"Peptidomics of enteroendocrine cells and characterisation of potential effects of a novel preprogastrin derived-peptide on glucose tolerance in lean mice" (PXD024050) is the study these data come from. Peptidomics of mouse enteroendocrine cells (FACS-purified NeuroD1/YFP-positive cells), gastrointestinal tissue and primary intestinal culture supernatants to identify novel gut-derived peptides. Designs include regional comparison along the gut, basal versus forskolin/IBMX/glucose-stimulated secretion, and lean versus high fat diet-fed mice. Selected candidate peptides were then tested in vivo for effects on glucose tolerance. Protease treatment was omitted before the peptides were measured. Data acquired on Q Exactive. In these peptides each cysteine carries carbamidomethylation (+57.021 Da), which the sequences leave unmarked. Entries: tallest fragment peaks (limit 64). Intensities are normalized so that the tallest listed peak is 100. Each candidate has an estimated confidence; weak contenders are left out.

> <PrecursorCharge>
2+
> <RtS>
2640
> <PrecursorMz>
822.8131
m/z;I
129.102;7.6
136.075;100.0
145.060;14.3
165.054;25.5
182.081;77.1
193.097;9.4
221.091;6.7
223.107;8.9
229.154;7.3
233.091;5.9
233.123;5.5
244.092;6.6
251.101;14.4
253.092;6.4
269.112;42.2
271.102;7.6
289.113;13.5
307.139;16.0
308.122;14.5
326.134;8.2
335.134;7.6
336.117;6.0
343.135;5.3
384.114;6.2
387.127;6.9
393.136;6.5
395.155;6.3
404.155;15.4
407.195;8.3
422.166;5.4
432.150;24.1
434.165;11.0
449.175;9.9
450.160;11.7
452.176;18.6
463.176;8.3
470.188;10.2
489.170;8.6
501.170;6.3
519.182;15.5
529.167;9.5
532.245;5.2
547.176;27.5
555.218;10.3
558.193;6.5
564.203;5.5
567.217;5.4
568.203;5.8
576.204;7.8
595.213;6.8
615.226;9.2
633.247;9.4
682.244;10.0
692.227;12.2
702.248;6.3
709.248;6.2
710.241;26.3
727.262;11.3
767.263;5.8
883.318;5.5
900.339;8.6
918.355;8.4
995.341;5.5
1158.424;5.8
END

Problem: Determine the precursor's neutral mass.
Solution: 1643.612 Da, where the mass equals 2 times (m/z − 1.00728).

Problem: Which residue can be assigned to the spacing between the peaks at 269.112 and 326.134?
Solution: The spacing of 57.022 matches glycine (G), whose residue mass is 57.021.

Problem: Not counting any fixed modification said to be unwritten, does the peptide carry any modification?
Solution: None to report.

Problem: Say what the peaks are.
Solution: {"182.081": "y(1) +Y", "269.112": "y(2) +S", "326.134": "y(3) +G", "470.188": "y(5) +GS", "633.247": "y(6) +Y", "918.355": "y(10)", "335.134": "b(4)", "450.160": "b(5) +D", "564.203": "b(6) +N", "727.262": "b(7) +Y", "251.101": "y(2)-H2O", "308.122": "y(3)-H2O", "395.155": "y(4)-H2O", "452.176": "y(5)-H2O", "900.339": "y(10)-H2O", "432.150": "b(5)-H2O", "547.176": "b(6)-NH3", "709.248": "b(7)-H2O", "710.241": "b(7)-NH3", "767.263": "b(8)-NH3", "995.341": "b(11)-NH3", "307.139": "a(4)", "422.166": "a(5)", "145.060": "int GS", "193.097": "int GY-CO", "221.091": "int GY", "289.113": "int GSGS", "336.117": "int GYD", "393.136": "int YDN", "136.075": "Imm-Y"}

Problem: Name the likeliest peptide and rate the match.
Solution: GGGYDNYGGGNYGSGSY [firm]

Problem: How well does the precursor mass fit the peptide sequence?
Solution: The error is -0.5 ppm relative to the theoretical m/z of 822.8135.